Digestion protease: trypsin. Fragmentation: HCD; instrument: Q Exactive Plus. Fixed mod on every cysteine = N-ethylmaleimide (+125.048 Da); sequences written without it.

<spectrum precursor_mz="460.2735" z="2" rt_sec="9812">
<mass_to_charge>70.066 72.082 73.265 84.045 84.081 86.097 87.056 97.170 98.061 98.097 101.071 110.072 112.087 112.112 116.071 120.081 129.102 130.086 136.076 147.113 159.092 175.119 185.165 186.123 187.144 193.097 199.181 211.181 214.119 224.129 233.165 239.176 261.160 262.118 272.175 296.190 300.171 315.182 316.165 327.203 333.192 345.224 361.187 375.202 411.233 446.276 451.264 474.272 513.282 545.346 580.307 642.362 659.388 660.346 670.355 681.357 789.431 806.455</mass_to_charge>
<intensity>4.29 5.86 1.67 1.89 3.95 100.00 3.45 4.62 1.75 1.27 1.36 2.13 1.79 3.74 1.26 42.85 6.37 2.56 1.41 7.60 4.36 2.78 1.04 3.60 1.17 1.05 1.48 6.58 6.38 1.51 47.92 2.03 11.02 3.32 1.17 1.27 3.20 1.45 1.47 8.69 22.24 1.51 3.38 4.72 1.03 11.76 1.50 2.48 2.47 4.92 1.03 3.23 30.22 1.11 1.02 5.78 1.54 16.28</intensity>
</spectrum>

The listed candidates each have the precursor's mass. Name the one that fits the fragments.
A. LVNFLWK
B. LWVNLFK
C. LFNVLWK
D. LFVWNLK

C fits best. Matched ions (b and y): 6 for A, 5 for B, 9 for C and 5 for D.

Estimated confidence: 99%
Assignments:
86.10  imm. L/I
233.17  a(2)
120.08  imm. F
659.39  y(5)
333.19  y(2)
806.46  y(6)
446.28  y(3)
261.16  b(2)
327.20  int. NVL
147.11  y(1)
214.12  int. NV
129.10  y(1)-H2O
72.08  imm. V
545.35  y(4)
375.20  b(3)
159.09  imm. W
84.08  imm. K-NH3
186.12  int. NV-CO
87.06  imm. N
361.19  int. FNV
262.12  int. FN
642.36  y(5)-NH3
300.17  int. LW
130.09  y(1)-NH3
474.27  b(4)
513.28  int. NVLW
789.43  y(6)-NH3
451.26  prec-H2O²⁺
316.17  y(2)-NH3
315.18  y(2)-H2O
272.18  int. LW-CO